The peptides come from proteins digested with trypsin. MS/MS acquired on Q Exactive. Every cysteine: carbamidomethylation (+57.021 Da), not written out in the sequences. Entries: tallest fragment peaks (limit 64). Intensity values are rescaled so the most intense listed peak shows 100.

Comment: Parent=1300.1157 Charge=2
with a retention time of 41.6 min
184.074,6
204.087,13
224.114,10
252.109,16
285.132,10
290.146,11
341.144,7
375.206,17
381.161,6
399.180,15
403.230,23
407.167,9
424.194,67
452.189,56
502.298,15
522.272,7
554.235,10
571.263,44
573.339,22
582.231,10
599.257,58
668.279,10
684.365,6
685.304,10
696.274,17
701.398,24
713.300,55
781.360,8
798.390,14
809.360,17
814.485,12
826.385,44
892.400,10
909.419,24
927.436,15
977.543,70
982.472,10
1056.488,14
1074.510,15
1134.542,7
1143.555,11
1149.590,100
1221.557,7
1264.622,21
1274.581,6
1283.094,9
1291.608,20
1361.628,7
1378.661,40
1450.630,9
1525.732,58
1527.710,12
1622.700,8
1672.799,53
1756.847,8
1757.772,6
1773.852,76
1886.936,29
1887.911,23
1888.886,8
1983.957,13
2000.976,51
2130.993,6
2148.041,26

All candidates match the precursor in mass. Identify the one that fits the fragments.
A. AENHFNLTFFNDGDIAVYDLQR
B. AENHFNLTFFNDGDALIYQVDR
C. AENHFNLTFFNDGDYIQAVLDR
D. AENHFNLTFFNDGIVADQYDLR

AENHFNLTFFNDGDYIQAVLDR, choice C. Series b and y, matched ions: 19 for A, 20 for B, 25 for C and 18 for D.

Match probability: 99%
Explained peaks:
| m/z | ion |
|---|---|
| 290.15 | y2 |
| 403.23 | y3 |
| 502.30 | y4 |
| 573.34 | y5 |
| 701.40 | y6 |
| 814.49 | y7 |
| 977.54 | y8 |
| 1149.59 | y10 |
| 1264.62 | y11 |
| 1378.66 | y12 |
| 1525.73 | y13 |
| 1672.80 | y14 |
| 1773.85 | y15 |
| 1886.94 | y16 |
| 2000.98 | y17 |
| 2148.04 | y18 |
| 452.19 | b4 |
| 599.26 | b5 |
| 713.30 | b6 |
| 826.39 | b7 |
| 927.44 | b8 |
| 1074.51 | b9 |
| 1221.56 | b10 |
| 1450.63 | b12 |
| 1622.70 | b14 |
| 684.37 | y6-NH3 |
| 1361.63 | y12-NH3 |
| 1983.96 | y17-NH3 |
| 2130.99 | y18-NH3 |
| 1134.54 | y19-NH3++ |
| 582.23 | b5-NH3 |
| 696.27 | b6-NH3 |
| 809.36 | b7-NH3 |
| 909.42 | b8-H2O |
| 1056.49 | b9-H2O |
| 424.19 | a4 |
| 571.26 | a5 |
| 685.30 | a6 |
| 798.39 | a7 |
| 1291.61 | prec-NH3++ |
| 224.11 | NH-CO internal |
| 252.11 | NH internal |
| 285.13 | HF internal |
| 375.21 | FNL internal |
| 399.18 | NHF internal |